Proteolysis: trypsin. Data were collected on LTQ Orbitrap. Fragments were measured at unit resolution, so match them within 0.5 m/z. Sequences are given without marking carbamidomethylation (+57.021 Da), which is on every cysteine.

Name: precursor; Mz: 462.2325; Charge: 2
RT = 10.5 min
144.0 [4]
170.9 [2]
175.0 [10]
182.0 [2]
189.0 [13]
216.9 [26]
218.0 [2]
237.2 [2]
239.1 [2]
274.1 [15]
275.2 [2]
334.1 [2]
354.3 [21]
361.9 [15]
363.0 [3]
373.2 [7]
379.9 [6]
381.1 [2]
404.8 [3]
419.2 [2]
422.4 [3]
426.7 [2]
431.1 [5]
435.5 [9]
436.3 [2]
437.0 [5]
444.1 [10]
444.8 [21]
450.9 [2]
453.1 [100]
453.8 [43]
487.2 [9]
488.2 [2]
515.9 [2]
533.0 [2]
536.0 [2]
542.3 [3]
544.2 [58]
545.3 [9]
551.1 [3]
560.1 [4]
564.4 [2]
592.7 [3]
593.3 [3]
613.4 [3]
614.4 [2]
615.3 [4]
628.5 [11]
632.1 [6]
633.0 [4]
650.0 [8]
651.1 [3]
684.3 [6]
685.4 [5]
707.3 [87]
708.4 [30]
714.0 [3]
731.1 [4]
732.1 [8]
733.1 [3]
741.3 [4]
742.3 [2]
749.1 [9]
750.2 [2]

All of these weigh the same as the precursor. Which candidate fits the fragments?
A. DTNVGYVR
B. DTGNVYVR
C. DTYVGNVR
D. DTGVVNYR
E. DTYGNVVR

DTYGNVVR, labeled E. b and y ions matched: 11 for A, 11 for B, 12 for C, 10 for D and 14 for E.

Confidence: secure
What each peak is:
- y1, 175.0
- a2, 189.0
- b2, 216.9
- y2, 274.1
- y6²⁺, 354.3
- b3-H2O, 361.9
- y3, 373.2
- b4, 437.0
- precursor-H2O²⁺, 453.1
- y4, 487.2
- y4+i, 488.2
- y5, 544.2
- y5+i, 545.3
- b5, 551.1
- b6-H2O, 632.1
- y6, 707.3
- y6+i, 708.4
- b7-NH3, 732.1
- b7-NH3+i, 733.1
- b7, 749.1
- b7+i, 750.2